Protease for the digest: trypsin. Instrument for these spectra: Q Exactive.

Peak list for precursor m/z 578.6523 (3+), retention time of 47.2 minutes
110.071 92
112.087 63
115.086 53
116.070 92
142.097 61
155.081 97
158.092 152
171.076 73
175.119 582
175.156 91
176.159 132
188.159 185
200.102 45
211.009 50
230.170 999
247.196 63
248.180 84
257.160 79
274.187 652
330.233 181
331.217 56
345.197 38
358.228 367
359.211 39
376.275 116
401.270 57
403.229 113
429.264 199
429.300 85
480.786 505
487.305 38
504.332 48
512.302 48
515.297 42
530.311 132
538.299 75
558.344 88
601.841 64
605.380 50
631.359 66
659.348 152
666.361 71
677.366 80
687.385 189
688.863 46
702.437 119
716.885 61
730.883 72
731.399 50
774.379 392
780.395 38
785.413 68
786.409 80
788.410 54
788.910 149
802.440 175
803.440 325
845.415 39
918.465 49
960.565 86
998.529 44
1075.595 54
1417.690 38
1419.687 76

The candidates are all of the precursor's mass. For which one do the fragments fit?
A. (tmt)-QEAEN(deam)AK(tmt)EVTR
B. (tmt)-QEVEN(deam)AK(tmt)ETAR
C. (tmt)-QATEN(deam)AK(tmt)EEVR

C ((tmt)-QATEN(deam)AK(tmt)EEVR). Match counts for b and y ions: 3 for A, 3 for B and 17 for C.

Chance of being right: 99%
Ion assignments: 112.087 = imm. R-NH3, 158.092 = y1-NH3, 175.119 = y1, 230.170 = intact tag, 257.160 = y2-NH3, 274.187 = y2, 330.233 = a1, 358.228 = b1, 401.270 = a2, 403.229 = y3, 429.264 = b2, 429.300 = internal AK(tmt), 480.786 = y6(2+), 487.305 = internal K(tmt)E, 512.302 = b3-H2O, 530.311 = b3, 538.299 = y7(2+), 558.344 = internal AK(tmt)E, 601.841 = b7(2+), 631.359 = a4, 659.348 = b4, 666.361 = b8(2+), 687.385 = internal AK(tmt)EE, 688.863 = y10(2+), 730.883 = b9(2+), 774.379 = b5, 845.415 = b6, 960.565 = y6, 1075.595 = y7